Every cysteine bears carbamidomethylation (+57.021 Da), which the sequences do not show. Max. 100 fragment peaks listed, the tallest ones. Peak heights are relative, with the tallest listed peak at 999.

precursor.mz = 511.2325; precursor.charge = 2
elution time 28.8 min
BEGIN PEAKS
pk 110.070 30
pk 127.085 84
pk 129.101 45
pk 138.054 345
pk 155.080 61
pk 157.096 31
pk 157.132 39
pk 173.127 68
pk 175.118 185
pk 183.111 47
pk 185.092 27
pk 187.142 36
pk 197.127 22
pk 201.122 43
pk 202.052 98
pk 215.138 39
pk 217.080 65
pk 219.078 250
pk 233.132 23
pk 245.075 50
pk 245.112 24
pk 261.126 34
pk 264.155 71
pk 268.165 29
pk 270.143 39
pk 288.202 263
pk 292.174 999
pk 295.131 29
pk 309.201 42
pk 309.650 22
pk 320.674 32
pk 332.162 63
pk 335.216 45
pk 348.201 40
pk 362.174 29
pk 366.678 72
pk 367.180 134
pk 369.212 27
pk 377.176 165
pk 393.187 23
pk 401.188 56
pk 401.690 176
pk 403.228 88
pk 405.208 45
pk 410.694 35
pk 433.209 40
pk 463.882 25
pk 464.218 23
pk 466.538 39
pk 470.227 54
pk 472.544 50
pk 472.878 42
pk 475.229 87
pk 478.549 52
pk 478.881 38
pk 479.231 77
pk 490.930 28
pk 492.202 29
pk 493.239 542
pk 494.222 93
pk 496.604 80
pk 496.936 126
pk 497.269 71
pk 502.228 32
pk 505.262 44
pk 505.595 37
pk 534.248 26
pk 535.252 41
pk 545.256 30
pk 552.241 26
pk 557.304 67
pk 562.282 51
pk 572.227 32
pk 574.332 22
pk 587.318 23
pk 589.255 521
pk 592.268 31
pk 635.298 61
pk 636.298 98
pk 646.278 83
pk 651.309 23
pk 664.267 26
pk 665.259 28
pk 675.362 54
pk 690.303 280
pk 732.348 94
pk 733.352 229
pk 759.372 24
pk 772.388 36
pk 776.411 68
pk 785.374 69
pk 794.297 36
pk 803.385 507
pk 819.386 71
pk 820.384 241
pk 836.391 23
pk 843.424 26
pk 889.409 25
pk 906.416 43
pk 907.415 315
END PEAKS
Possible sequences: {"AM[Oxidation]LTPDSDR": 0.99}
PTMs: oxidation on M2
Theoretical neutral mass: 1020.4546 Da
Precursor mass error: -4.1 ppm
Matched intensity: 27%
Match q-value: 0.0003
From protein: Doxorubicin resistance ATP-binding protein DrrA (drrA, P9WQL9)
Organism: Mycobacterium tuberculosis
Order not shown by the fragments: A1-M2, S7-D8
Assigned peaks:
589.255,y(5)
803.385,y(7)
690.303,y(6)
219.078,b(2)
175.118,y(1)
377.176,y(3)
479.231,precursor-CH4SO++
785.374,y(7)-H2O
332.162,b(3)
155.080,b(2)-CH4SO
433.209,b(4)
502.228,precursor-H2O++
572.227,y(5)-NH3
362.174,internal M[Oxidation]LT
492.202,y(4)
295.131,y(5)++
268.165,b(3)-CH4SO
369.212,b(4)-CH4SO
393.187,y(7)-H2O++

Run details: Source organism: Mycobacterium tuberculosis H37Rv. Digestion of the proteins employed trypsin. The spectra were recorded on Orbitrap Eclipse.